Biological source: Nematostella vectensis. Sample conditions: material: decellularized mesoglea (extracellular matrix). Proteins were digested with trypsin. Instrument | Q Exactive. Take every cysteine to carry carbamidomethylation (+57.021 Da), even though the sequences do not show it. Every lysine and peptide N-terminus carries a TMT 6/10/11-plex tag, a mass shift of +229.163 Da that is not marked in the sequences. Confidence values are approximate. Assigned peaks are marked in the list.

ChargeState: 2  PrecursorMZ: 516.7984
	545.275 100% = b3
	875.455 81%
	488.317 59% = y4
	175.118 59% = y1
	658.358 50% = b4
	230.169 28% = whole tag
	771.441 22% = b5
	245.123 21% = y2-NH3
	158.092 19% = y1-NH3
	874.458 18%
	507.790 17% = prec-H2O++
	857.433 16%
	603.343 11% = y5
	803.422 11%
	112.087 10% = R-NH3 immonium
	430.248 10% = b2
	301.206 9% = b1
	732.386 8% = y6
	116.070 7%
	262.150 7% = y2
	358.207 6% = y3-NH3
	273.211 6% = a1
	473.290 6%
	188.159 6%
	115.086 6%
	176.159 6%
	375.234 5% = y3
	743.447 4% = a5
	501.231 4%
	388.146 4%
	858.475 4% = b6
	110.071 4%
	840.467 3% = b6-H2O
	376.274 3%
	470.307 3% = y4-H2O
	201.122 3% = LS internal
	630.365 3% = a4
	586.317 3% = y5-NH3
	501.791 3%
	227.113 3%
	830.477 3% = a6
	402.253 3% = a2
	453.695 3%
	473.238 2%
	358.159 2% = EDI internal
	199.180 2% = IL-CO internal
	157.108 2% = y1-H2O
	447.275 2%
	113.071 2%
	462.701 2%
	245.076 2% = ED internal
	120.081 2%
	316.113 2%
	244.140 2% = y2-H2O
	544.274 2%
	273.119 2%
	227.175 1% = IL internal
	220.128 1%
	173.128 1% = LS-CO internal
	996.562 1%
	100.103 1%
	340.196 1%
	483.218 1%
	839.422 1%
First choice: AEDILSR
ID confidence: 99%
Modifications: only the fixed ones
Formula: C41[13C]4H78N11[15N]O15
Share of listed intensity explained: 71%
Cleavages seen: 6 of 6
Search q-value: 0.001
Source protein: GST C-terminal domain-containing protein (NEMVEDRAFT_v1g131971, A7SU84)
Species: Nematostella vectensis
Neutral mass: 1031.582 Da
Residues the ladder does not order: none